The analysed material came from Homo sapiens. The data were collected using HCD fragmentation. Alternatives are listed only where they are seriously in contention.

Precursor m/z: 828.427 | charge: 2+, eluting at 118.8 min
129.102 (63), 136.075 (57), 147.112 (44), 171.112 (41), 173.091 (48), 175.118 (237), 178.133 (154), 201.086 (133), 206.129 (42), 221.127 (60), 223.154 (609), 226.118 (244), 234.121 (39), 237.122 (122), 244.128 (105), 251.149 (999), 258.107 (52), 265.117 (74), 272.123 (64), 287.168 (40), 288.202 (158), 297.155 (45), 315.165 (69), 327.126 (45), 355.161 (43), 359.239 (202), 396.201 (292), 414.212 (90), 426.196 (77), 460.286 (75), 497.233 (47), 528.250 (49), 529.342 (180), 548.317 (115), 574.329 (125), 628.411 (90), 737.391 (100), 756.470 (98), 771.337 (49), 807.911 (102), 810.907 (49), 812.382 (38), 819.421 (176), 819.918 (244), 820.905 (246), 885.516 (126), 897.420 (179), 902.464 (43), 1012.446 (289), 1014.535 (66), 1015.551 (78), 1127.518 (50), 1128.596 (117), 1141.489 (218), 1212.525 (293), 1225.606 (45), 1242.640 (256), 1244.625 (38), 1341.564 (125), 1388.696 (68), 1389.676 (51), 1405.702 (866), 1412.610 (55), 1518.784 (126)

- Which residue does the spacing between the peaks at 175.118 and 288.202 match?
  The match is leucine or isoleucine (L/I): gap 113.084, residue mass 113.084.

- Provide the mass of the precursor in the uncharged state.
  1654.839 Da, which is the difference m/z − 1.00728 multiplied by 2.

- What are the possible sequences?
  HLYNNEEQVGLAIR (99%)

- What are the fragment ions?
  b2 251.149 | y12 1405.702 | a2 223.154 | b3-H2O 396.201 | y11 1242.640 | p-NH3(2+) 819.918 | y1 175.118 | y3 359.239 | y5 529.342 | p-H2O(2+) 819.421 | y2 288.202 | y8 885.516 | y13 1518.784 | y10 1128.596 | y7 756.470 | b3 414.212 | y6 628.411 | immonium Y 136.075 | internal EQ 258.107 | b6 771.337 | b4 528.250 | y11-NH3 1225.606 | internal GL 171.112

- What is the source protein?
  Aldo-keto reductase family 1 member C1 (AKR1C1, Q04828), residues 53 to 66; it is shared, with other genes numbering 1.

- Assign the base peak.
  m/z 251.149 is identified as b2, representing the first 2 residues (HL), charge 1+.

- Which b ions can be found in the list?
  b2, b3, b4 and b6.

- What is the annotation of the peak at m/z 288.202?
  The m/z 288.202 peak is y2, meaning the last 2 residues (IR), charge 1+.